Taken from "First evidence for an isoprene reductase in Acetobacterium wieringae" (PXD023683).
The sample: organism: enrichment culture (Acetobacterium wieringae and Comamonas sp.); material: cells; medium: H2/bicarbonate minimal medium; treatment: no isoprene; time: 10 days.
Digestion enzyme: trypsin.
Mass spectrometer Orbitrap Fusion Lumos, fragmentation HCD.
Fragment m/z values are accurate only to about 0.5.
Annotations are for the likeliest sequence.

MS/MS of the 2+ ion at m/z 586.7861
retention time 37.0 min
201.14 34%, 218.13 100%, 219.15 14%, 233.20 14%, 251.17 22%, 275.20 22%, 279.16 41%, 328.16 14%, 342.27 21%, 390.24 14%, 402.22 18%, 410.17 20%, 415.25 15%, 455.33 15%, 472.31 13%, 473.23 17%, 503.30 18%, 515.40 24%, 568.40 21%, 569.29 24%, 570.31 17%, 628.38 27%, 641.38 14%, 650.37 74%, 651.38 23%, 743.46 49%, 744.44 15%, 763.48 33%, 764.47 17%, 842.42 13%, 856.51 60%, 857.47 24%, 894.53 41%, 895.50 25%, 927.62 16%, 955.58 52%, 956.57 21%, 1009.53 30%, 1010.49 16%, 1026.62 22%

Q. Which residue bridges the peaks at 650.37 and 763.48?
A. The residue mass of leucine or isoleucine (L/I) is 113.08, which matches the gap of 113.11.

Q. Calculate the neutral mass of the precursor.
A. By the relation M = (m/z − 1.00728) × 2, M is 1171.558 Da.

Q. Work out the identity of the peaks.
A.
* 218.13 = y(2)
* 275.20 = y(3)
* 390.24 = y(4)
* 503.30 = y(5)
* 650.37 = y(6)
* 763.48 = y(7)
* 894.53 = y(8)
* 1009.53 = y(9)
* 279.16 = b(2)
* 410.17 = b(3)
* 955.58 = b(8)
* 1026.62 = b(9)
* 201.14 = y(2)-NH3
* 251.17 = a(2)
* 651.38 = y(6)+i
* 764.47 = y(7)+i
* 895.50 = y(8)+i
* 956.57 = b(8)+i
* 1010.49 = y(9)+i

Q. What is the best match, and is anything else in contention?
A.
#1 YDMIFLDGAK	firm

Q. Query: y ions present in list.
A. y2, y3, y4, y5, y6, y7, y8 and y9.